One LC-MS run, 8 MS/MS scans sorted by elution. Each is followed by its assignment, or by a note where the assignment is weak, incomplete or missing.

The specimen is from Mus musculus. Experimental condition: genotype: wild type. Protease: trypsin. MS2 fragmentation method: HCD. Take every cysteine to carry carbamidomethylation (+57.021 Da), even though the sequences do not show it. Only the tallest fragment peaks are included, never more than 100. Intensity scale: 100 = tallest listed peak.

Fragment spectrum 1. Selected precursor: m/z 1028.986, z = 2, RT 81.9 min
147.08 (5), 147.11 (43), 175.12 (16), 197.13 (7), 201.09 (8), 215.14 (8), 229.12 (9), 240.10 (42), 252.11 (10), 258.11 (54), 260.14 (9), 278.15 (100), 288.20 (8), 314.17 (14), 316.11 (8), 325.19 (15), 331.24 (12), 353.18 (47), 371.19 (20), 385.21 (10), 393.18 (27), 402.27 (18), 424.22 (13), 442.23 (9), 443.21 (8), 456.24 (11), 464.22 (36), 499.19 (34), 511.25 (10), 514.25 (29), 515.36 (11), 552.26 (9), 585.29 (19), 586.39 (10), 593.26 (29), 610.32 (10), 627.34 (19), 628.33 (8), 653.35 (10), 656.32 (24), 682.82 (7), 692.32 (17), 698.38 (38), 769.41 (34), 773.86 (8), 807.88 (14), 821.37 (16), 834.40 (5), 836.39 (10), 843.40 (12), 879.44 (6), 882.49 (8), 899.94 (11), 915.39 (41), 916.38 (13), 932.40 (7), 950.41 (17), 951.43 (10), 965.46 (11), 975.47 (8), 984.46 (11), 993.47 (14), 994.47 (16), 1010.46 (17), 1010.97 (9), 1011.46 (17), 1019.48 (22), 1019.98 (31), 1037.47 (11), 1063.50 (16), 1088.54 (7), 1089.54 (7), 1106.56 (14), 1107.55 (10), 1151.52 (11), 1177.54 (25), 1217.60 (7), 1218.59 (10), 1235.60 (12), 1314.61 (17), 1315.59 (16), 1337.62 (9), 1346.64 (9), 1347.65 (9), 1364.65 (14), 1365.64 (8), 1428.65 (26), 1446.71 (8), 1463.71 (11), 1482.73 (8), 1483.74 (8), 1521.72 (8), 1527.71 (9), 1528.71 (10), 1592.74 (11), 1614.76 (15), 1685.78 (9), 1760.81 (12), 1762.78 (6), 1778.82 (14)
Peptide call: EQLASVNHNIEEVEADMK selected as M+1
Est. probability: 99%
Fragment assignments: 278.15 is y(2), 258.11 is b(2), 353.18 is b(3)-H2O, 147.11 is y(1), 240.10 is b(2)-H2O, 464.22 is y(4), 1019.98 is precursor-NH3 2+, 593.26 is y(5), 393.18 is y(3), 1428.65 is y(12), 1177.54 is y(10), 1019.48 is precursor-H2O 2+, 371.19 is b(3), 692.32 is y(6), 950.41 is y(8), 1314.61 is y(11), 821.37 is y(7), 1063.50 is y(9), 994.47 is b(9) M+1, 1614.76 is y(14), 993.47 is b(9), 1364.65 is b(12), 1106.56 is b(10), 1778.82 is b(16), 807.88 is y(14) 2+, 424.22 is b(4)-H2O, 1235.60 is b(11), 1760.81 is b(16)-H2O, 843.40 is y(15) 2+, 1463.71 is b(13), 1592.74 is b(14), 899.94 is y(16) 2+, 1528.71 is y(13) M+1, 610.32 is b(6)-H2O, 252.11 is int. NH, 511.25 is b(5)-H2O, 1218.59 is b(11)-NH3, 1685.78 is y(15), 260.14 is y(2)-H2O, 1347.65 is b(12)-H2O M+1, 1527.71 is y(13), 1346.64 is b(12)-H2O, 229.12 is int. EV, 442.23 is b(4), 1446.71 is b(13)-NH3, 201.09 is int. EA, 628.33 is b(6), 975.47 is b(9)-H2O, 316.11 is int. EAD, 682.82 is b(12) 2+, 1089.54 is b(10)-NH3, 932.40 is y(8)-H2O, 1088.54 is b(10)-H2O, 1217.60 is b(11)-H2O, 879.44 is b(8), 834.40 is y(15)-H2O 2+

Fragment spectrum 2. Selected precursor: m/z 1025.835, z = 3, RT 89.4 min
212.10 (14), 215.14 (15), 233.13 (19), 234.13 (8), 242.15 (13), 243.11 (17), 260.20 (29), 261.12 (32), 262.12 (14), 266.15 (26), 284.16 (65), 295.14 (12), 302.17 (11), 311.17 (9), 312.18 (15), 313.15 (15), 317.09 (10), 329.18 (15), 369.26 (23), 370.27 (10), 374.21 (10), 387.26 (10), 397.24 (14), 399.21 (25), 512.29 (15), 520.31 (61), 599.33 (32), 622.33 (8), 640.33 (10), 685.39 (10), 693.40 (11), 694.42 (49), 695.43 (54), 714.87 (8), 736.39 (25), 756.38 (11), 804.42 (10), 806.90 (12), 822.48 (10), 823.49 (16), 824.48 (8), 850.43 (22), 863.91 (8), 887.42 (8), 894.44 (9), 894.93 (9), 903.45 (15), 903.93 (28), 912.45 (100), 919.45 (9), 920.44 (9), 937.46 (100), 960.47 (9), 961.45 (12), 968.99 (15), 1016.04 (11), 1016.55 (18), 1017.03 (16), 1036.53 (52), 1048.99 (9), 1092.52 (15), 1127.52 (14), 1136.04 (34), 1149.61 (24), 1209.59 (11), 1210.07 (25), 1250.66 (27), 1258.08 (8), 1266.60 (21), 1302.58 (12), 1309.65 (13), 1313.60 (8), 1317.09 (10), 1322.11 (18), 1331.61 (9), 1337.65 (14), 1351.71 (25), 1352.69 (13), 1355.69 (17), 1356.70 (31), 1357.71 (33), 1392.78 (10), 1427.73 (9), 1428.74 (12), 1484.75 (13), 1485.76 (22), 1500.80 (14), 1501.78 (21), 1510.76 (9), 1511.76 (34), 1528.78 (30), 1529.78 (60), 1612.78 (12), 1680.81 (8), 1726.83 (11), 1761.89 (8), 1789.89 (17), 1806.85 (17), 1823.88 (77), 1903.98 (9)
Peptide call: LTSLQNFSSCLPNTCTTLVSNHSLSHR selected as M+1
Est. probability: 99%
Fragment assignments: 912.45 is y(16) 2+, 937.46 is y(8), 1823.88 is y(16), 284.16 is b(3)-H2O, 1036.53 is y(9), 1136.04 is y(20) 2+, 599.33 is y(5), 903.93 is y(16)-NH3 2+, 1250.66 is y(11), 1351.71 is y(12), 736.39 is y(6), 399.21 is y(3), 1149.61 is y(10), 850.43 is y(7), 1266.60 is y(22) 2+, 1322.11 is y(23)-NH3 2+, 243.11 is int. QN, 1806.85 is y(16)-NH3, 215.14 is b(2), 512.29 is y(4), 312.18 is y(2), 313.15 is int. PNT, 968.99 is y(17) 2+, 903.45 is y(16)-H2O 2+, 1092.52 is y(19) 2+, 329.18 is int. SLQ, 397.24 is b(4)-H2O, 212.10 is int. PN, 1127.52 is y(20)-NH3 2+, 242.15 is int. LQ, 806.90 is y(14) 2+, 1612.78 is y(14), 295.14 is int. PNT-H2O, 302.17 is b(3), 1726.83 is y(15), 756.38 is y(13) 2+, 640.33 is b(6)-NH3, 804.42 is b(7), 919.45 is y(8)-H2O, 1048.99 is y(18) 2+, 311.17 is int. SLQ-H2O, 920.44 is y(8)-NH3, 960.47 is b(9)-H2O, 1258.08 is y(22)-NH3 2+, 863.91 is y(15) 2+

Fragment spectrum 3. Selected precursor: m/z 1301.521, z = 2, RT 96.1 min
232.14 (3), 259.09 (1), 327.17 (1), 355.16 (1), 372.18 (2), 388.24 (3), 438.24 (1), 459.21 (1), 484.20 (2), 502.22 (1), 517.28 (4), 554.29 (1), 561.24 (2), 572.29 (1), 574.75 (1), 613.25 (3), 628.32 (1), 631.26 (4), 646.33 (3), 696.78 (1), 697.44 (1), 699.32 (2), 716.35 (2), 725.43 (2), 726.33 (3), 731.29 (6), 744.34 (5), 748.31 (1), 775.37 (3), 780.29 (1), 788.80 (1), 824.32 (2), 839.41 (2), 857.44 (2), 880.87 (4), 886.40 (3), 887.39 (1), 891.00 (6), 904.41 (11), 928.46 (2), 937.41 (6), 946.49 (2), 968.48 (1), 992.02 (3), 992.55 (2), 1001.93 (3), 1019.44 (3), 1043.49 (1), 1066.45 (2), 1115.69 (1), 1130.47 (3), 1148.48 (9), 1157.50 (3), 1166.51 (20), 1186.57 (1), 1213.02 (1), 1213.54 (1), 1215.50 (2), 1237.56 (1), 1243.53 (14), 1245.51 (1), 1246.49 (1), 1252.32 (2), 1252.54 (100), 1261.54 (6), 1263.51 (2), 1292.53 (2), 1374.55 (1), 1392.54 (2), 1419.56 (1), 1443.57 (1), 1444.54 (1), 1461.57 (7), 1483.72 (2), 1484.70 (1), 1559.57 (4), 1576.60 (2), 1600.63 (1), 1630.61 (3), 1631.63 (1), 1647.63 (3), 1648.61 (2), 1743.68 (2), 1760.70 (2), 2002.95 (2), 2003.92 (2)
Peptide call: GDSIEEILADS(+79.97)EDEDEEEERGR
Est. probability: 99%
Fragment assignments: 1252.54 is precursor-H3PO4 2+, 1166.51 is y(20)-H3PO4 2+, 904.41 is y(7), 1148.48 is y(9), 1461.57 is y(12)-H3PO4, 731.29 is y(12)-H3PO4 2+, 937.41 is y(16)-H3PO4 2+, 744.34 is b(7), 1559.57 is y(12), 880.87 is y(15)-H3PO4 2+, 631.26 is b(6), 517.28 is y(4), 232.14 is y(2), 1001.93 is y(17)-H3PO4 2+, 613.25 is b(6)-H2O, 886.40 is y(7)-H2O, 1647.63 is y(14)-H3PO4, 726.33 is b(7)-H2O, 1130.47 is y(9)-H2O, 1019.44 is y(8), 646.33 is y(5), 388.24 is y(3), 775.37 is y(6), 824.32 is y(14)-H3PO4 2+, 928.46 is b(9), 1760.70 is y(15)-H3PO4, 1576.60 is y(13)-H3PO4, 1215.50 is y(20) 2+, 1066.45 is y(18)-H3PO4 2+, 716.35 is a(7), 1263.51 is y(10), 372.18 is int. IEE, 1392.54 is y(11), 484.20 is b(5)-H2O, 839.41 is b(8)-H2O, 1292.53 is precursor-H2O 2+, 788.80 is y(13)-H3PO4 2+, 887.39 is y(7)-NH3, 1600.63 is b(15)-H3PO4, 459.21 is int. SIEE, 259.09 is int. EE, 355.16 is b(4)-H2O, 1374.55 is y(11)-H2O, 628.32 is y(5)-H2O, 1245.51 is y(10)-H2O, 502.22 is b(5), 1246.49 is y(10)-NH3, 696.78 is y(11) 2+, 1043.49 is b(10)

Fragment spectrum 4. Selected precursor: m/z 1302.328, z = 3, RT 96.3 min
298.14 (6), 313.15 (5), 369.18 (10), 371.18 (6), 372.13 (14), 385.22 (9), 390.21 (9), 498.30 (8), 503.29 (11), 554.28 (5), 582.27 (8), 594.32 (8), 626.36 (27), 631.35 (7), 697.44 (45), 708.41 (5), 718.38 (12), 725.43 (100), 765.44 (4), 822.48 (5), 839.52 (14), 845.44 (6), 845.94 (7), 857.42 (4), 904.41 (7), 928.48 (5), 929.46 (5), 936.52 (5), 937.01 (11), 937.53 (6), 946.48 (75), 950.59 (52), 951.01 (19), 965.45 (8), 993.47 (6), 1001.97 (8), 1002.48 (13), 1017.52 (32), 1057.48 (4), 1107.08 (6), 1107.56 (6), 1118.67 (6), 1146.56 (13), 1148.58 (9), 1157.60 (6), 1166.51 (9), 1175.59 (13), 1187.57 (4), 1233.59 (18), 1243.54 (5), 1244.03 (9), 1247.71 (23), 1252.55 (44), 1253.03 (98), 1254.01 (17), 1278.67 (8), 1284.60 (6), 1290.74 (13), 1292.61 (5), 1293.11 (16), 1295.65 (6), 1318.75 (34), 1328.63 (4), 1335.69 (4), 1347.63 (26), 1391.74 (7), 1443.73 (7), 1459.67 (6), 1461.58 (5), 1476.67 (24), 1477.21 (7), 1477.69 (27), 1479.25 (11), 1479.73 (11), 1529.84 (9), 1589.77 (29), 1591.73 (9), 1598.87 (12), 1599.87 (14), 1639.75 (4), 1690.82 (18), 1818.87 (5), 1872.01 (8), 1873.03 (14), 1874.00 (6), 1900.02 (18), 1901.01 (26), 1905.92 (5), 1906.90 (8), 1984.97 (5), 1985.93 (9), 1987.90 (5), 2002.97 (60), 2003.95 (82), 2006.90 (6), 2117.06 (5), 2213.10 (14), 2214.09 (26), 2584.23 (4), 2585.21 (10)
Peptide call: RVEIQVPKPAEAPNCPLPSQ(+0.98)TLENSEAPMSQLQSR selected as M+2
Est. probability: 50%
Alternative assignments: RVEIQVPKPAEAPN(+0.98)CPLPSQTLENSEAPMSQLQSR selected as M+2, 35%
Fragment assignments (first sequence): 725.43 is b(6), 2003.95 is y(18), 946.48 is y(8), 950.59 is b(8), 697.44 is a(6), 1318.75 is b(12), 1017.52 is y(9), 1589.77 is y(14), 626.36 is b(5), 1477.69 is y(13) M+1, 1347.63 is y(12), 2214.09 is y(20), 1901.01 is b(17) M+1, 1476.67 is y(13), 1247.71 is b(11), 1690.82 is y(15), 1233.59 is y(11), 1900.02 is b(17), 1293.11 is y(23) 2+, 372.13 is int. PNC, 1002.48 is y(18) 2+, 1146.56 is y(10), 718.38 is y(6), 503.29 is y(4), 1479.25 is b(27) 2+, 2585.21 is y(23), 369.18 is int. PAEA, 385.22 is b(3), 1985.93 is y(18)-H2O, 390.21 is y(3), 1148.58 is b(21)-H2O 2+, 1529.84 is b(14), 594.32 is int. PKPAEA, 1278.67 is b(23) 2+, 582.27 is int. PNCPL, 498.30 is b(4), 1906.90 is y(17), 1443.73 is b(26) 2+, 845.94 is b(15) 2+ M+1, 631.35 is y(5), 1477.21 is y(27) 2+, 371.18 is int. CPL, 1107.56 is y(20) 2+, 298.14 is int. PAE, 1295.65 is precursor-H2O 3+, 1107.08 is b(20) 2+, 1284.60 is y(23)-NH3 2+, 993.47 is y(18)-H2O 2+, 845.44 is b(15) 2+, 1459.67 is y(13)-NH3, 1118.67 is b(10), 1157.60 is b(21) 2+, 708.41 is b(13) 2+, 2117.06 is y(19), 929.46 is y(8)-NH3, 822.48 is b(7), 928.48 is y(8)-H2O, 1328.63 is y(24) 2+, 1187.57 is y(21) 2+, 1335.69 is b(24) 2+, 765.44 is b(14) 2+

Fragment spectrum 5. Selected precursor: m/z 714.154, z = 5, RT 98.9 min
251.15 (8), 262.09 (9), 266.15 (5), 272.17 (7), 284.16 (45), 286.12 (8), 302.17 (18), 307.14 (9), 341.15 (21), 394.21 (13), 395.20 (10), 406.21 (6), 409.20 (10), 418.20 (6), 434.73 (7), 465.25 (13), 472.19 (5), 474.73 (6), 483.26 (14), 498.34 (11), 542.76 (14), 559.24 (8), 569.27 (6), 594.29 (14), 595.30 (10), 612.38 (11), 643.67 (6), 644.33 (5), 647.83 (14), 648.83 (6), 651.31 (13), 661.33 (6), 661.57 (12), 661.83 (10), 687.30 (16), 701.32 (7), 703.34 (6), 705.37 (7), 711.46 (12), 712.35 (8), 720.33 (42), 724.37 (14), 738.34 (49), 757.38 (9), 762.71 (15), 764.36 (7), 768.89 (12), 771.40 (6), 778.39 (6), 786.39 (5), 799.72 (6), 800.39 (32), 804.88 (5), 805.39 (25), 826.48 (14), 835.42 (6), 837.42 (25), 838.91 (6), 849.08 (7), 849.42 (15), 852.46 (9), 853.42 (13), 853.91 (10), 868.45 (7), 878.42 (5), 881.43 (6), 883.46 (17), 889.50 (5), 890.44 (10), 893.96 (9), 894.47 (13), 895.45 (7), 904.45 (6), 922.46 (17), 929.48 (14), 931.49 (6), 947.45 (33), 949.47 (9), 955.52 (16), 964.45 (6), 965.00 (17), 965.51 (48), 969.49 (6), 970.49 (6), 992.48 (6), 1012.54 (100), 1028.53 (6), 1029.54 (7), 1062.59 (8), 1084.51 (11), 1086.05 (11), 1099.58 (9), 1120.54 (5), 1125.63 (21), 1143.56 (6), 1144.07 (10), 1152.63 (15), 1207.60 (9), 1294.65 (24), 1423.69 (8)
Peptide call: ALPPAQAEGSPMGADGGQAALHLEPLHFLQCHSR selected as M+3
Est. probability: 99%
Fragment assignments: 965.51 is y(16) 2+ M+1, 947.45 is y(7), 800.39 is y(6), 805.39 is y(22) 3+, 837.42 is y(13) 2+, 1294.65 is y(10), 922.46 is b(10), 965.00 is y(16) 2+, 687.30 is y(5), 762.71 is y(20) 3+, 849.42 is y(23) 3+ M+1, 724.37 is y(19) 3+, 929.48 is y(15) 2+, 542.76 is y(8) 2+, 647.83 is y(10) 2+, 594.29 is int. PPAQAE, 394.21 is int. PPAQ, 894.47 is a(10), 465.25 is int. PPAQA, 768.89 is y(12) 2+, 1086.05 is y(19) 2+, 1084.51 is y(8), 1144.07 is y(20) 2+ M+1, 893.96 is y(14) 2+, 286.12 is int. PMG, 559.24 is y(4), 712.35 is y(11) 2+, 1423.69 is y(11), 849.08 is y(23) 3+, 705.37 is y(18) 3+, 904.45 is b(10)-H2O, 703.34 is y(11)-H2O 2+, 1143.56 is y(20) 2+, 881.43 is y(24) 3+, 643.67 is y(16) 3+, 266.15 is int. PPA, 472.19 is int. PMGAD, 786.39 is y(21) 3+

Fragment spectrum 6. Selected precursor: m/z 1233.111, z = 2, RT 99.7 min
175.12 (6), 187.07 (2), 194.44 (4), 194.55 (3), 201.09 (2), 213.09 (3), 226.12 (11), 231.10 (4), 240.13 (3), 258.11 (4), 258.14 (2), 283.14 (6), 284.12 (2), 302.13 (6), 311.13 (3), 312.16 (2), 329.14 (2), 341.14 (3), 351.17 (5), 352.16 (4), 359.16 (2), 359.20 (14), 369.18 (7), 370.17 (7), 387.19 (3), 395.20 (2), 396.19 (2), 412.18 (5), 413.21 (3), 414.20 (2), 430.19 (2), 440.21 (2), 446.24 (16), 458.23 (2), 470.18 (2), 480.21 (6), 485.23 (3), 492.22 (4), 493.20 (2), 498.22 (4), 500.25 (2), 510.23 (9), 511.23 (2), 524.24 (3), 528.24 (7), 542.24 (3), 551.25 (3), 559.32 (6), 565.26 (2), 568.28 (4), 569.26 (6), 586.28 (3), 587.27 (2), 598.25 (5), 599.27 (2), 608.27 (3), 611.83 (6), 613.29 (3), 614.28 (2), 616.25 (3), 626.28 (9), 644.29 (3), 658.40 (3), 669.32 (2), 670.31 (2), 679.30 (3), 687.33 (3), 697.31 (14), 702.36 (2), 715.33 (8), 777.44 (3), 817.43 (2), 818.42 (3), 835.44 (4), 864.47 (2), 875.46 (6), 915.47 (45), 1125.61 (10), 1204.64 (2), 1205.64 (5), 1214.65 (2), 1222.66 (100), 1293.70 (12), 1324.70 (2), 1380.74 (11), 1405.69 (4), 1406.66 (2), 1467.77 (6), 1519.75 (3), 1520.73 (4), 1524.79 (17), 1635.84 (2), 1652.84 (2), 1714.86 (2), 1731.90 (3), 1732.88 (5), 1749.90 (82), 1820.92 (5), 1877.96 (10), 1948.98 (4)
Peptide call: EGVTEAGAPQGSSAPPLPCVLSPSR selected as M+1
Est. probability: 99%
Fragment assignments: 1222.66 is y(11), 1749.90 is y(17), 915.47 is y(8), 1524.79 is y(15), 446.24 is y(4), 697.31 is b(8)-H2O, 359.20 is y(3), 1293.70 is y(12), 1380.74 is y(13), 226.12 is int. PQ, 1877.96 is y(19), 1125.61 is y(10), 626.28 is b(7)-H2O, 715.33 is b(8), 369.18 is b(4)-H2O, 528.24 is int. PQGSSA, 370.17 is int. PQGS, 559.32 is y(5), 283.14 is int. PQG, 875.46 is y(17) 2+, 569.26 is b(6)-H2O, 175.12 is y(1), 1467.77 is y(14), 302.13 is int. TEA, 1732.88 is y(17)-NH3, 1205.64 is y(11)-NH3, 1820.92 is y(18), 498.22 is b(5)-H2O, 1948.98 is y(20), 258.11 is int. EAG, 231.10 is int. TE, 687.33 is a(8), 213.09 is int. TE-H2O, 1731.90 is y(17)-H2O, 387.19 is b(4), 658.40 is y(6), 644.29 is b(7), 818.42 is y(7), 258.14 is a(3), 1652.84 is y(16), 187.07 is b(2), 329.14 is int. EAGA, 587.27 is b(6), 359.16 is int. TEAG, 201.09 is int. EA, 1204.64 is y(11)-H2O

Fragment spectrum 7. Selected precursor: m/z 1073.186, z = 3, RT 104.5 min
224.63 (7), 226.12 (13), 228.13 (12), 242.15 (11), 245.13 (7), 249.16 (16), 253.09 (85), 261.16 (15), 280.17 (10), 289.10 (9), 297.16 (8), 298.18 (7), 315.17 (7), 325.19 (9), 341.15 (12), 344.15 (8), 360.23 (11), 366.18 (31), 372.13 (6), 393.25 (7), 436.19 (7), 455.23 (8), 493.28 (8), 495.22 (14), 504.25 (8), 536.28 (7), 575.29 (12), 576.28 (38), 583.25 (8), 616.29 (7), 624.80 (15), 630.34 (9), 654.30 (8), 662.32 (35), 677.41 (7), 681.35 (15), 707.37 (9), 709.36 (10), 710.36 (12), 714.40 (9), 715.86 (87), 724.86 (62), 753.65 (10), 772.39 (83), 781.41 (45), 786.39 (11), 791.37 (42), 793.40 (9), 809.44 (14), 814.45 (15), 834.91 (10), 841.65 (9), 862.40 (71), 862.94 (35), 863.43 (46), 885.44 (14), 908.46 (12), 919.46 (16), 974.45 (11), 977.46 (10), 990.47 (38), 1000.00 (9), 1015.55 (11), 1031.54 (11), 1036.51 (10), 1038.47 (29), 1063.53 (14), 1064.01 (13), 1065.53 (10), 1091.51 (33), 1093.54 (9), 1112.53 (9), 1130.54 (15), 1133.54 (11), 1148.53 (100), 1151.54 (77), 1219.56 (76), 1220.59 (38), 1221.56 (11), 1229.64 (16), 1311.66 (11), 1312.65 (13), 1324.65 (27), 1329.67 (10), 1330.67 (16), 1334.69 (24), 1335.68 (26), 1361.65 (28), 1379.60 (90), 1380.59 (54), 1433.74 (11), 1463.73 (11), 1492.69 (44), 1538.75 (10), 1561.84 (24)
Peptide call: DHLGDNRTELPLSLYLCAGTQAESAQSNR selected as M+1
Est. probability: 99%
Fragment assignments: 1148.53 is y(11), 1379.60 is y(13), 715.86 is b(13)-H2O 2+, 253.09 is b(2), 772.39 is b(14)-H2O 2+, 1151.54 is b(10), 1219.56 is y(12), 862.40 is y(8), 724.86 is b(13) 2+, 781.41 is b(14) 2+, 1492.69 is y(14), 791.37 is y(7), 990.47 is y(9), 576.28 is b(10) 2+, 662.32 is y(6), 862.94 is b(15) 2+, 1091.51 is y(10), 366.18 is b(3), 1038.47 is b(9), 919.46 is b(16) 2+, 624.80 is b(11) 2+, 681.35 is b(12) 2+, 1063.53 is b(19) 2+, 1312.65 is b(24)-H2O 2+, 575.29 is y(5), 1133.54 is b(10)-H2O, 280.17 is int. PLS-H2O, 289.10 is int. CAG, 504.25 is y(4), 616.29 is b(11)-NH3 2+, 298.18 is int. PLS

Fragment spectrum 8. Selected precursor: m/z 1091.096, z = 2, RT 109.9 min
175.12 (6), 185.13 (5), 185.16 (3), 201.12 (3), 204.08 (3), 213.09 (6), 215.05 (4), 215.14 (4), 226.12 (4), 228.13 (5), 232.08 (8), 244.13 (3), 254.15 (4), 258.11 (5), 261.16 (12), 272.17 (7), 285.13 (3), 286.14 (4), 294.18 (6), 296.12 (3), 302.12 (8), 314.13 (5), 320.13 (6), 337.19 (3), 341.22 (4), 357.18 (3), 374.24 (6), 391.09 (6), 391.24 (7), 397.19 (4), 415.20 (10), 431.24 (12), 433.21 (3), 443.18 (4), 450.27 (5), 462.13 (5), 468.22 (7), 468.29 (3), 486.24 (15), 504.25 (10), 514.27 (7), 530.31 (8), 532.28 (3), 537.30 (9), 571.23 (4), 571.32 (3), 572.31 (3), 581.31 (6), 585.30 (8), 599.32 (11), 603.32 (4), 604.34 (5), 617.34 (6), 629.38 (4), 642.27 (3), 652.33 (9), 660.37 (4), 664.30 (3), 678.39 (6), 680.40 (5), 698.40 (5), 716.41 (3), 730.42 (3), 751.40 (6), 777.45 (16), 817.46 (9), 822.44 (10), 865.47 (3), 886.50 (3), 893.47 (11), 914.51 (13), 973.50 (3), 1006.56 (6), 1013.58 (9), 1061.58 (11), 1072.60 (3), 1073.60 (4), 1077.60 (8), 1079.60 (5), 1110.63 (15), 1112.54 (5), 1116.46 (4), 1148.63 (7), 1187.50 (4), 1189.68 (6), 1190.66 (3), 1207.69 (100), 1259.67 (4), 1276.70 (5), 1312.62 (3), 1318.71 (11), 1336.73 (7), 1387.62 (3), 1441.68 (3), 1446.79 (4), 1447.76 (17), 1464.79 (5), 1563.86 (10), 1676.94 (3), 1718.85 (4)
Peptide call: ALSMTLVQEPPPVSTVVHFK selected as M+1
Est. probability: 98%
Fragment assignments: 1207.69 is y(11), 1447.76 is y(13)-NH3, 486.24 is b(5)-H2O, 1110.63 is y(10), 431.24 is y(3), 599.32 is b(6)-H2O, 1318.71 is y(12)-H2O, 1563.86 is y(14), 504.25 is b(5), 1013.58 is y(9), 817.46 is y(7), 530.31 is y(4), 302.12 is int. SMT-H2O, 1336.73 is y(12), 272.17 is b(3), 391.24 is int. PPPV, 617.34 is b(6), 294.18 is y(2), 1189.68 is y(11)-H2O, 320.13 is int. SMT, 1464.79 is y(13), 185.13 is b(2), 228.13 is int. VQ, 604.34 is y(11) 2+, 258.11 is int. QE, 698.40 is b(7)-H2O, 254.15 is b(3)-H2O, 1446.79 is y(13)-H2O, 215.14 is int. TL, 341.22 is int. LVQ, 629.38 is y(5), 716.41 is b(7), 1676.94 is y(15), 1190.66 is y(11)-NH3, 285.13 is int. HF, 973.50 is b(9), 433.21 is int. LSMT, 730.42 is y(6), 357.18 is int. VQE, 201.12 is int. LS